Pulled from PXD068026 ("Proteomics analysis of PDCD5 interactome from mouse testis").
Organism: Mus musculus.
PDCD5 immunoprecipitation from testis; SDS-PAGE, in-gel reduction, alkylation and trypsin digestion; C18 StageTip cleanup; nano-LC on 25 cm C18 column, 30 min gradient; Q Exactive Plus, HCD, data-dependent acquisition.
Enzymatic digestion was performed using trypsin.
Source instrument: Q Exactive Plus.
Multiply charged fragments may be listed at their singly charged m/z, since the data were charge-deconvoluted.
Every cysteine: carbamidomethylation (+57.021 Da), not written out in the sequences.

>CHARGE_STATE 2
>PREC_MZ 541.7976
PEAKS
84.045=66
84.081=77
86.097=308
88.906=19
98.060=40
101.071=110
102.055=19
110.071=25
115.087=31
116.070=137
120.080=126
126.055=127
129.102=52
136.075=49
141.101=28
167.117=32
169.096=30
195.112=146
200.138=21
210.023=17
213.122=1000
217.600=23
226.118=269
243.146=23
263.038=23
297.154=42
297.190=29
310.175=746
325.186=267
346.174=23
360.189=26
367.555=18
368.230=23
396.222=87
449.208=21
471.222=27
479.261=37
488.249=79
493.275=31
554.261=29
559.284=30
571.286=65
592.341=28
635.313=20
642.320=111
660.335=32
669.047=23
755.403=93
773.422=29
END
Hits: {"APQVYTIPPP": "almost certain, 99%"}
Modifications: none
Formula: C52H79N11O14
Monoisotopic mass: 1081.5808 Da
Error: -0.1 ppm
Matched intensity: 79%
Cleavages seen: 8 of 9
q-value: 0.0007
Order taken from the database: A1-P2
Ion assignments: y2 213.122 | y3 310.175 | Imm-L/I 86.097 | PQ internal 226.118 | PQV internal 325.186 | y2-H2O 195.112 | y1 116.070 | b6-H2O 642.320 | Imm-Q 101.071 | b7-H2O 755.403 | b4 396.222 | PQVY internal 488.249 | Imm-Q-NH3 84.045 | Imm-Y 136.075 | b3 297.154 | y1-H2O 98.060 | b6 660.335 | b5 559.284 | b2 169.096 | b7 773.422 | a2 141.101 | a4 368.230